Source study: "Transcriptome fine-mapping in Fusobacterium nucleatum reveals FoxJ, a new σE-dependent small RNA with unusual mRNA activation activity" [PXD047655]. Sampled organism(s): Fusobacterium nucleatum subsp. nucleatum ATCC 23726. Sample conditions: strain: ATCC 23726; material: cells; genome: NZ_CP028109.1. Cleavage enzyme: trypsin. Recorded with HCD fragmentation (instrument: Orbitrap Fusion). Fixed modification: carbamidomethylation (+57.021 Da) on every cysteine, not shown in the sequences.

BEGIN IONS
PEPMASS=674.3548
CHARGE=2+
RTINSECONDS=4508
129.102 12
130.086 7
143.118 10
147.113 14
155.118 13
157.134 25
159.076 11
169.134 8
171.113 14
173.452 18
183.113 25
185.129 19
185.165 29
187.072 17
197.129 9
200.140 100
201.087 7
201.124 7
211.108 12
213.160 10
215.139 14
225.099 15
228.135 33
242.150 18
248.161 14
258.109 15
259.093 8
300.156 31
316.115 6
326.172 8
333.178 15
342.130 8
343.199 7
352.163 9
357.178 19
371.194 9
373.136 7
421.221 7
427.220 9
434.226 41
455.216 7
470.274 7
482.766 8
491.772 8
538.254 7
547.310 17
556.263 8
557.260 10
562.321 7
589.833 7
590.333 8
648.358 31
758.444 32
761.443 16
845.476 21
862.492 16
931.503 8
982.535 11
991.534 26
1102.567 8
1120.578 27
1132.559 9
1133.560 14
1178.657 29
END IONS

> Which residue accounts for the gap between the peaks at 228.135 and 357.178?
Taking the difference yields 129.043, in agreement with glutamate (E), residue mass 129.043.

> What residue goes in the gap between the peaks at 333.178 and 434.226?
Subtraction gives 101.048, which matches the residue mass of threonine (T) (101.048).

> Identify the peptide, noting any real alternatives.
#1 NLEETLTITGEK	0.99

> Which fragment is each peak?
147.113 y1
333.178 y3
434.226 y4
547.310 y5
648.358 y6
761.443 y7
862.492 y8
991.534 y9
1120.578 y10
228.135 b2
357.178 b3
129.102 y1-H2O
130.086 y1-NH3
1102.567 y10-H2O
211.108 b2-NH3
200.140 a2
159.076 int TG
187.072 int GE
197.129 int TL-H2O
215.139 int TL
259.093 int EE
Probably mixed in: IADAEGLAVPVHSPVSGAVTK, charge 3, m/z 673.37; its peaks: b2 185.129, y2 248.161, b3 300.156, b4 371.194, b6 557.260, y6 562.321, y8 758.444, y9 845.476, y10 982.535, y12 1178.657